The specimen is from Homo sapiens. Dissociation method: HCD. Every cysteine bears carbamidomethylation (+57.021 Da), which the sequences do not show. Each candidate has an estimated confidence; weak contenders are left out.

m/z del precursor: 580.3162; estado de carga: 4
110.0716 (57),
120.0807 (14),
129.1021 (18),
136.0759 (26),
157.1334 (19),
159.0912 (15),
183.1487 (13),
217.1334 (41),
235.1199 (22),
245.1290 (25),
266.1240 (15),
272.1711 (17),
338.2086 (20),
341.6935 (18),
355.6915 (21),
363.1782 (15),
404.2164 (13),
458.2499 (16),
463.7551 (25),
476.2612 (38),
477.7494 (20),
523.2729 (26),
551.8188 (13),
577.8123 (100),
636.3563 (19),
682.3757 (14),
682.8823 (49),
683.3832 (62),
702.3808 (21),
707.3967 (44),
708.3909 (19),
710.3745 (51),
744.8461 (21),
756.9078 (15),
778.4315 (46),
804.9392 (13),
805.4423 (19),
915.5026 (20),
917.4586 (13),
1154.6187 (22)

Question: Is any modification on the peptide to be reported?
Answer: No, nothing to report.

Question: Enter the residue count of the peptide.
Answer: Number of residues: 22.

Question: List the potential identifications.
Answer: PGAHLPHPFPLPAAHAALHNPR
Confidence: confident, 99%

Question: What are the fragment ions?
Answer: 110.07 -> imm H, 120.08 -> imm F, 217.13 -> PF-CO internal, 235.12 -> PH internal, 245.13 -> PF internal, 266.12 -> GAH internal, 272.17 -> y2, 355.69 -> b7(2+), 363.18 -> b4, 404.22 -> b8(2+), 458.25 -> y8(2+), 476.26 -> b5, 477.75 -> b9(2+), 523.27 -> y4, 577.81 -> y11(2+), 636.36 -> y5, 682.38 -> a7, 682.88 -> y13(2+), 683.38 -> y13(2+) iso1, 702.38 -> b14(2+), 707.40 -> y6, 710.37 -> b7, 778.43 -> y7, 804.94 -> y15(2+), 805.44 -> y15(2+) iso1, 915.50 -> y8, 1154.62 -> y11

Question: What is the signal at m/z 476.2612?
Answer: The identity of the m/z 476.2612 peak is b5: the first 5 residues (PGAHL), charge 1+.